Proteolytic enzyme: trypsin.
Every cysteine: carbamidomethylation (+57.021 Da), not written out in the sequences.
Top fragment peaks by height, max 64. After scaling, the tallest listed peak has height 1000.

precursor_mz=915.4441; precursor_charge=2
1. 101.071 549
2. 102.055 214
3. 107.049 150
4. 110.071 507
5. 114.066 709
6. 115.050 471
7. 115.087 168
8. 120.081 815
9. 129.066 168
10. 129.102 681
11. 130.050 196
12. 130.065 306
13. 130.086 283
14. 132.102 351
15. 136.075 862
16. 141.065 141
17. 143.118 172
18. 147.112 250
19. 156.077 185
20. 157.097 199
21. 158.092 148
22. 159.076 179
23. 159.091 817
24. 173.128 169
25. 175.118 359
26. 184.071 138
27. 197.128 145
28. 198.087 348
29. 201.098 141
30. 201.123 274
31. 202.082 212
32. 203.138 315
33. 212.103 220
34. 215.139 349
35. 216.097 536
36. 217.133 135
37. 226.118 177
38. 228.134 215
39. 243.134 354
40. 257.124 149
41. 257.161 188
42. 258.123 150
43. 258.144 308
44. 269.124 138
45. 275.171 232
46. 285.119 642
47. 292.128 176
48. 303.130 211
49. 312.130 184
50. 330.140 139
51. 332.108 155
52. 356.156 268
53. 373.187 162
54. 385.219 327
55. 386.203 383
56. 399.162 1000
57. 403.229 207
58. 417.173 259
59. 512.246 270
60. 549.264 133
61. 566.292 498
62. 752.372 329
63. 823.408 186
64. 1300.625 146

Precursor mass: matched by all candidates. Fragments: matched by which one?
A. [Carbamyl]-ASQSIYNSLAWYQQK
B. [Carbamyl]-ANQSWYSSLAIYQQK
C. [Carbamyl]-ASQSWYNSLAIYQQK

A. Compare the matched b and y ions: 11 for A, 5 for B and 8 for C.

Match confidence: 0.90
Peaks accounted for: y1 (147.112) | y2 (275.171) | y3 (403.229) | y4 (566.292) | y5 (752.372) | y6 (823.408) | y10 (1300.625) | b1 (115.050) | b2 (202.082) | b3 (330.140) | b4 (417.173) | y1-H2O (129.102) | y1-NH3 (130.086) | y2-H2O (257.161) | y2-NH3 (258.144) | y3-H2O (385.219) | y3-NH3 (386.203) | y4-NH3 (549.264) | b2-H2O (184.071) | b3-H2O (312.130) | b4-H2O (399.162) | b5-H2O (512.246) | int SQS-H2O (285.119) | int SQS (303.130) | imm Q (101.071) | imm Y (136.075) | imm W (159.091)